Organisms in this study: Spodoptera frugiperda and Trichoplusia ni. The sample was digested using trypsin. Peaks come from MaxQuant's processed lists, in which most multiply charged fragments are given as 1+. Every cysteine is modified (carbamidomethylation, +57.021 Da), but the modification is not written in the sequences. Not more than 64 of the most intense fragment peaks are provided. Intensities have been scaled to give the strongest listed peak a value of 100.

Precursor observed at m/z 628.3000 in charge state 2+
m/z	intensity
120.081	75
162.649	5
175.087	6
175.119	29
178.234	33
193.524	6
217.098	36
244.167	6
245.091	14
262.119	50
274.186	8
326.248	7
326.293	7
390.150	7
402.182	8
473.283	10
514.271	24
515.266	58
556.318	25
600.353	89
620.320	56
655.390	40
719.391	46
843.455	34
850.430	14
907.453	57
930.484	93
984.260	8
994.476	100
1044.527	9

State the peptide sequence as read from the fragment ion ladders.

From precursor m/z 628.3000 and charge 2+, the neutral mass comes to 1254.585 Da.

Reading the y ions from the C-terminus, with water plus a proton (19.018) as the start:
y1 175.119: +156.101 = R
y2 274.186: +99.067 = V
y4 473.283: +199.097 = a gap, perhaps A + Q
y5 620.320: +147.037 = M(+15.99)
y6 719.391: +99.071 = V
y7 850.430: +131.039 = M
y8 907.453: +57.023 = G
y9 994.476: +87.023 = S
Delta (MH+ - last y): 261.12 = a gap, perhaps F + N

The steps fix [261.12 Da]SGMVM(ox)[199.097 Da]VR, where a mass stands for residues that they leave open.

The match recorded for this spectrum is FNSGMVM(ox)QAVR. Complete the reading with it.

Gap 261.12 -> FN (261.111)
Gap 199.097 -> QA (199.096)
Whole peptide: calculated 1254.585 Da, measured 1254.585.

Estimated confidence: high, 99%
Explained peaks: 175.12 = y1 +R | 274.19 = y2 +V | 473.28 = y4 +QA | 620.32 = y5 +M(ox) | 719.39 = y6 +V | 850.43 = y7 +M | 907.45 = y8 +G | 994.48 = y9 +S | 262.12 = b2 +FN | 556.32 = y5-CH4SO | 655.39 = y6-CH4SO | 843.46 = y8-CH4SO | 930.48 = y9-CH4SO | 1044.53 = y10-CH4SO | 245.09 = b2-NH3 | 120.08 = imm F